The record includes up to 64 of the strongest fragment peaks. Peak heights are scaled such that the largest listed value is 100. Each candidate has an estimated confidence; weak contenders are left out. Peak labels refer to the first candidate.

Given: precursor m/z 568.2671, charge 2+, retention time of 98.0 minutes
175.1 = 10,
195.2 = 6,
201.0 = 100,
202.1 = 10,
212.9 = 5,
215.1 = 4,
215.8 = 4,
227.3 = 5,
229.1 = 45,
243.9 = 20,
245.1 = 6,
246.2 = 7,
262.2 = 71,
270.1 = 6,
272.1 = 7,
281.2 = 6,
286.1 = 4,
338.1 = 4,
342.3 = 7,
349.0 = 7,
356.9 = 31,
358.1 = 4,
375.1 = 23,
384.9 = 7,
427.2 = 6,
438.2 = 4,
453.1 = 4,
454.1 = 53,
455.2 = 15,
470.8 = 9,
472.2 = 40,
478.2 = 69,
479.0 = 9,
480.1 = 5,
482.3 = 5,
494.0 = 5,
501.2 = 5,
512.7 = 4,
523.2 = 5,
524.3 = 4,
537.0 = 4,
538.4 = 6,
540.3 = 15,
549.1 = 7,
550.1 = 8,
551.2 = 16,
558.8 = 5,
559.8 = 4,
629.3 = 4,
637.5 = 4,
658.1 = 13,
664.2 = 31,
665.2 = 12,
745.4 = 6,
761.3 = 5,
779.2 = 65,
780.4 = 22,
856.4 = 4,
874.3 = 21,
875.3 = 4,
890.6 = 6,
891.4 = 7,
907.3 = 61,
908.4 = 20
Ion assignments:
175.1 y1
262.2 y2
375.1 y3
478.2 y4
664.2 y5
779.2 y6
907.3 y7
229.1 b2
356.9 b3
472.2 b4
658.1 b5
874.3 b7
243.9 y2-H2O
856.4 b7-H2O
201.0 a2
454.1 y7++ or b4-H2O
479.0 y4 iso1
665.2 y5 iso1
780.4 y6 iso1
875.3 b7 iso1
908.4 y7 iso1
Proposed sequence: DIQDWCISR [99%]
Monoisotopic mass: 1134.5128 Da
Matched intensity: 73%
Cleavages seen: 7 of 8
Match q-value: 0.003
From protein: Valine--tRNA ligase (valS, Q8XCB3)
Measured neutral mass: 1134.520 Da

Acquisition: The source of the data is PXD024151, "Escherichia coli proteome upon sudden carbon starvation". In terms of species, the sample is from Escherichia coli. Sample conditions: material: cells. Enzyme used for proteolysis: trypsin. Spectra were recorded on LTQ Orbitrap Elite using CID fragmentation. Low-resolution MS/MS; allow 0.5 m/z on fragment masses.